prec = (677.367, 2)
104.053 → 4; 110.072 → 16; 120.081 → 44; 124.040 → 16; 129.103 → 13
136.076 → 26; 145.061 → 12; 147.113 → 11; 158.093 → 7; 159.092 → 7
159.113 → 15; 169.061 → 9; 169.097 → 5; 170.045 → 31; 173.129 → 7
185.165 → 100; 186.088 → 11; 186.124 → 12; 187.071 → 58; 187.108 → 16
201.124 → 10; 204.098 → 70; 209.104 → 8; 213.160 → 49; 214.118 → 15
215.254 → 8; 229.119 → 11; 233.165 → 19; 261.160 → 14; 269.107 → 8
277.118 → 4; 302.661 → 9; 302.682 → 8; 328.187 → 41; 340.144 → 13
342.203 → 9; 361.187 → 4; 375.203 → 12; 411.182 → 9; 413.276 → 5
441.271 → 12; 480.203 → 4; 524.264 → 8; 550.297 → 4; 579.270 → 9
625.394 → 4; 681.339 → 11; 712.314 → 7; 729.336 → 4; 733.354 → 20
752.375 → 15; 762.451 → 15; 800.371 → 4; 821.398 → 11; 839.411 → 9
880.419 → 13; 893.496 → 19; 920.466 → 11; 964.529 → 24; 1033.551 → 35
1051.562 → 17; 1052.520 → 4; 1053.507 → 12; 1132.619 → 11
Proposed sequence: VLDLIAHMASVNA
Assignment confidence: almost certain, 99%
Modified residues: none | Formula: C59H100N16O18S | Intensity explained: 62% | Bonds covered: 10 of 12 | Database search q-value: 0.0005 | Precursor neutral mass: 1352.719 Da
Fragment matches: 104.053 is M immonium; 110.072 is H immonium; 159.113 is internal-SV-CO; 169.097 is internal-SV-H2O; 185.165 is a2; 186.088 is y2-H2O; 186.124 is internal-VN-CO; 187.071 is y2-NH3; 187.108 is internal-SV; 201.124 is internal-LD-CO; 204.098 is y2; 209.104 is internal-AH; 213.160 is b2; 214.118 is internal-VN; 229.119 is internal-LD; 269.107 is internal-HM; 328.187 is b3; 340.144 is internal-AHM; 342.203 is internal-LDL; 411.182 is internal-AHMA; 413.276 is a4; 441.271 is b4; 625.394 is b6; 712.314 is y7-NH3; 729.336 is y7; 762.451 is b7; 800.371 is y8; 893.496 is b8; 964.529 is b9; 1033.551 is b10-H2O; 1051.562 is b10; 1132.619 is b11-H2O

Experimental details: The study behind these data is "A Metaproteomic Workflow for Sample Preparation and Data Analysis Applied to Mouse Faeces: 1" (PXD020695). Recorded for this sample: organism: mouse gut metagenome; material: faeces. The protease here was trypsin. Instrument: Q Exactive HF; fragmentation: HCD.